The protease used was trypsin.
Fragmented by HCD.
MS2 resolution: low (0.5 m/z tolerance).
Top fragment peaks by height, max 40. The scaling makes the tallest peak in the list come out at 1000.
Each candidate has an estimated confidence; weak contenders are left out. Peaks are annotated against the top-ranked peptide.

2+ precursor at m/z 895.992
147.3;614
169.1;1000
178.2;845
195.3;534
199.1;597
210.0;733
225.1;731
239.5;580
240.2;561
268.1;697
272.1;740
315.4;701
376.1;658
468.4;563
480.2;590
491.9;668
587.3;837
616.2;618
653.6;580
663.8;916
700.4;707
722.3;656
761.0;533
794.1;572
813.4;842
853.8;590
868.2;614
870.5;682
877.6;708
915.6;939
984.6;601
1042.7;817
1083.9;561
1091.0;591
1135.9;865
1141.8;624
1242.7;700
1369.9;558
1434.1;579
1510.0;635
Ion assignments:
169.1 b2
813.4 y7
1042.7 y9
272.1 y2
1242.7 y11
1510.0 y14
Likeliest peptide: APLPAVVTTQQGLNEPR [90%]
Calculated monoisotopic mass: 1789.9686 Da
Explained intensity: 17%
Bond coverage: 6 of 16
Protein match: Electron transfer flavoprotein subunit beta (DR_0971, Q9RVQ1)